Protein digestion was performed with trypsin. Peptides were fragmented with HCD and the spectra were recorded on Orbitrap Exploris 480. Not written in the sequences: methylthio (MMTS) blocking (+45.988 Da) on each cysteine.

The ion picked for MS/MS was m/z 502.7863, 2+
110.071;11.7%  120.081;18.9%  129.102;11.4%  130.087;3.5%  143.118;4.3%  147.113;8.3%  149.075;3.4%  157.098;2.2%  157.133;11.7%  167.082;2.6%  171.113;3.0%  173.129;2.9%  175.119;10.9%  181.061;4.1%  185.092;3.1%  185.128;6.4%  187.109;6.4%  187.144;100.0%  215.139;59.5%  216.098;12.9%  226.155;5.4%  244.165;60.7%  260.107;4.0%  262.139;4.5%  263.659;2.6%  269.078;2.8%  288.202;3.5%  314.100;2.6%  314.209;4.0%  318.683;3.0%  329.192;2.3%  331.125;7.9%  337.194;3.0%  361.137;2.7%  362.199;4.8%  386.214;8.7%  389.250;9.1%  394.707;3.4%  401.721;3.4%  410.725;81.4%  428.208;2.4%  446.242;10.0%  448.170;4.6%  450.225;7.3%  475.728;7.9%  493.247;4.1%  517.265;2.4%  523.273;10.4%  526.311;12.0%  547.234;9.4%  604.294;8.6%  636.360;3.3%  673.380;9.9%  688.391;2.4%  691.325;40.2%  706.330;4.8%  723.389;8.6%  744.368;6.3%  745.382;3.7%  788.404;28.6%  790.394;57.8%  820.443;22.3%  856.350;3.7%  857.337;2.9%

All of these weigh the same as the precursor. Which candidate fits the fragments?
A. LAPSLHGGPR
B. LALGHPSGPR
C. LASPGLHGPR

A (LAPSLHGGPR). The number of matched b and y ions is 13 for A, 6 for B and 8 for C.

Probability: 99%
Identified fragments: 175.12: y1; 329.19: y3; 386.21: y4; 523.27: y5; 262.14: y5(2+); 636.36: y6; 318.68: y6(2+); 723.39: y7; 362.20: y7(2+); 820.44: y8; 410.73: y8(2+); 446.24: y9(2+); 185.13: b2; 401.72: y8-H2O(2+); 157.13: a2; 110.07: Imm-H
Probable co-eluting peptide: SQDFHTLR [z=2] - 216.10: b2; 288.20: y2; 331.13: b3; 389.25: y3; 526.31: y4; 673.38: y5; 788.40: y6